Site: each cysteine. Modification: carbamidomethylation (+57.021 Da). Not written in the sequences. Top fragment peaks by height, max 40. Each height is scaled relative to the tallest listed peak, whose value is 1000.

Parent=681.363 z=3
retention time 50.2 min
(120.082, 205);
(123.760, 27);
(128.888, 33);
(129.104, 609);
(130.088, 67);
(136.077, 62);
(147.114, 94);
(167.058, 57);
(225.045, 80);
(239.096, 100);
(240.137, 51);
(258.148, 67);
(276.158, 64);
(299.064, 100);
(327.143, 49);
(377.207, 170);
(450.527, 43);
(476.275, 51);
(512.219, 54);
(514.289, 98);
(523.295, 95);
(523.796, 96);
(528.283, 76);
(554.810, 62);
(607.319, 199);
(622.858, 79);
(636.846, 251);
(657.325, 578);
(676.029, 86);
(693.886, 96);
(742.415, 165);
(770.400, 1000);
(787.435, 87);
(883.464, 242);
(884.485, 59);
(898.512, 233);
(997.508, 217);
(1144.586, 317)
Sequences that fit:
#1 RLEEEIKFNLYMVTEK: 0.99
Mods: none
Formula: C92H148N22O28S
Intensity explained: 82%
Bonds covered: 12 of 15
From protein: Intraflagellar transport protein 81 homolog (IFT81, Q8WYA0)
Observed mass: 2041.067 Da
Marked peaks:
(120.082, 205) "immonium F";
(123.760, 27) "?";
(128.888, 33) "?";
(129.104, 609) "y1-H2O";
(130.088, 67) "y1-NH3";
(136.077, 62) "immonium Y";
(147.114, 94) "y1";
(167.058, 57) "?";
(225.045, 80) "?";
(239.096, 100) "?";
(240.137, 51) "?";
(258.148, 67) "y2-H2O";
(276.158, 64) "y2";
(299.064, 100) "?";
(327.143, 49) "?";
(377.207, 170) "y3";
(450.527, 43) "?";
(476.275, 51) "y4";
(512.219, 54) "?";
(514.289, 98) "b8-H2O(2+)";
(523.295, 95) "b8(2+)";
(523.796, 96) "b8(2+) M+1";
(528.283, 76) "b4";
(554.810, 62) "?";
(607.319, 199) "y5";
(622.858, 79) "?";
(636.846, 251) "b10(2+)";
(657.325, 578) "b5";
(676.029, 86) "?";
(693.886, 96) "?";
(742.415, 165) "a6";
(770.400, 1000) "b6";
(787.435, 87) "?";
(883.464, 242) "y7";
(884.485, 59) "?";
(898.512, 233) "b7";
(997.508, 217) "y8";
(1144.586, 317) "y9"

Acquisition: The sample was sourced from Homo sapiens. Proteolysis was carried out with trypsin. Tandem mass spectra were obtained by HCD.